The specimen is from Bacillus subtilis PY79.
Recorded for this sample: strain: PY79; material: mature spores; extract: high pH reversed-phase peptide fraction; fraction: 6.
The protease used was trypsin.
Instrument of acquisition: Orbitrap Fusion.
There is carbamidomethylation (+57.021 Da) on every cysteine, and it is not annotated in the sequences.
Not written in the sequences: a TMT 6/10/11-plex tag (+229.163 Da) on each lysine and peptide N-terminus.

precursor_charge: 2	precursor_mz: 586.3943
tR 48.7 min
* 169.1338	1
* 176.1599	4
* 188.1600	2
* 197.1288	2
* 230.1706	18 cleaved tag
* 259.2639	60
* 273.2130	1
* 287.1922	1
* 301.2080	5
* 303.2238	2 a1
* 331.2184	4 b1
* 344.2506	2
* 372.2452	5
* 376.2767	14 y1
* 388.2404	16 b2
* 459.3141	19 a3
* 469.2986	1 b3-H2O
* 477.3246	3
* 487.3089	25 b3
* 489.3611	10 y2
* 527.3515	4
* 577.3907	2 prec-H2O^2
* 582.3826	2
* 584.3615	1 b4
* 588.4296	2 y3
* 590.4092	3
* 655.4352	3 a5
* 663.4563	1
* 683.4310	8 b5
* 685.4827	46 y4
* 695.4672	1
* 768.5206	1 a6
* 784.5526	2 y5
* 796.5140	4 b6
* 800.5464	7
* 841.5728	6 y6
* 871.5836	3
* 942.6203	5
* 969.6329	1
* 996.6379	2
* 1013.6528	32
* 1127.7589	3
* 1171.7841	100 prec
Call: TGVPVIK
Confidence in the match: 0.99
Next best: none
Formula: C49[13C]8H100N10[15N]2O13
Explained intensity: 65%
Probably co-isolated: AAPILTK, charge 2, m/z 586.39; its peaks: 372.2452: b2; 477.3246: y2; 582.3826: b4; 590.4092: y3; 695.4672: b5; 800.5464: y5; 871.5836: y6